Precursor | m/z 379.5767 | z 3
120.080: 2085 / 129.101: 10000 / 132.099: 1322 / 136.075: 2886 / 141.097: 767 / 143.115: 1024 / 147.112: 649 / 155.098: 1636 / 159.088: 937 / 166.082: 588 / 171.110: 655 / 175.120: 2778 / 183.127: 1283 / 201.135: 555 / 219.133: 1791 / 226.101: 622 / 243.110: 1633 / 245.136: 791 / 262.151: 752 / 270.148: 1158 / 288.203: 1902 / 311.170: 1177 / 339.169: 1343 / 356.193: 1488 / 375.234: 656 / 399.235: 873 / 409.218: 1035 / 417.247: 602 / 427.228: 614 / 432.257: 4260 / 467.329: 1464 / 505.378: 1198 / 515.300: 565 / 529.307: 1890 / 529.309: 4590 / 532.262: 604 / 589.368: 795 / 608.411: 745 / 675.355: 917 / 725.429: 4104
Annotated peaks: 175.120 y1 +R, 262.151 y2 +S, 375.234 y3 +I, 432.257 y4 +G, 529.309 y5 +P, 725.429 y7 +PV, 171.110 b2 +LG, 608.411 b6, 143.115 a2
Top hit: LGLKPVPGISR
Confidence in the match: almost certain, 99%
Competing matches: nothing close
Molecular formula: C52H93N15O13
Monoisotopic mass: 1135.7077 Da
Intensity explained: 30%
Cleavages seen: 7 of 10
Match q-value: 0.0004
Residues whose order the peaks leave open: L1-G2, L3-K4, P5-V6

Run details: Cleaved with trypsin.